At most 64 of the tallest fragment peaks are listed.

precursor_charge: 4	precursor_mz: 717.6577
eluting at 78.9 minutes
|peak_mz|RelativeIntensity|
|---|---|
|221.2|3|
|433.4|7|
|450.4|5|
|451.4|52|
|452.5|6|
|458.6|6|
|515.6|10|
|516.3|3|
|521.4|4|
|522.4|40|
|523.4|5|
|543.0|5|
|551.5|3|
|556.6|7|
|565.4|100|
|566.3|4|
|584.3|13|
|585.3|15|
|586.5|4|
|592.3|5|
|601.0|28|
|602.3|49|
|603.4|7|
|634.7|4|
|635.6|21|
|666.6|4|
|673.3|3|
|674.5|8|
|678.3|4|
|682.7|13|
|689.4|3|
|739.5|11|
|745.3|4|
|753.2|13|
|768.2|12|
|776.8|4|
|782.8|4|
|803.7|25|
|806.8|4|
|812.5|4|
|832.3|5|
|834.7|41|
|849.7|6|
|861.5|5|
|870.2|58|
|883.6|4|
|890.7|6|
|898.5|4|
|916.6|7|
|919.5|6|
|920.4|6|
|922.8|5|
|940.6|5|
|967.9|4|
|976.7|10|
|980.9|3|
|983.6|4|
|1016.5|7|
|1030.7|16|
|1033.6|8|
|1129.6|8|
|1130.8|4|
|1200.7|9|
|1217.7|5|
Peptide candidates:
1. [iTRAQ8plex]-QLQELNVAYNGAGDTVALALAK[iTRAQ8plex]: 0.99
Molecular formula: C113[13C]14H211N33[15N]2O39
Matched intensity: 66%
Bond coverage: 13 of 21
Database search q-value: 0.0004
Order not fixed by the main ion series: Q1-Q3, E4-L5, G13-V16, A17-A19
Fragment annotation: 451.4 is y1, 452.5 is y1 13C, 522.4 is y2, 523.4 is y2 13C, 565.4 is b7^2+, 601.0 is b8^2+, 635.6 is y3, 674.5 is b3, 682.7 is b9^2+, 739.5 is b10^2+, 753.2 is y13^2+, 768.2 is b11^2+, 803.7 is b12^2+, 834.7 is y14^2+, 870.2 is y15^2+, 890.7 is y6, 898.5 is b5-H2O, 916.6 is b5, 919.5 is y16^2+, 976.7 is y17^2+, 1030.7 is b6, 1129.6 is b7, 1130.8 is b7 13C, 1200.7 is b8

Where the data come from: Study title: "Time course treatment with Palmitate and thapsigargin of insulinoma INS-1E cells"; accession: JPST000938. The analysed material came from Rattus rattus. Proteolysis was carried out with trypsin. Instrument: LTQ Orbitrap Velos (fragmentation by CID). Fragment masses are of low resolution, good to about 0.5 m/z.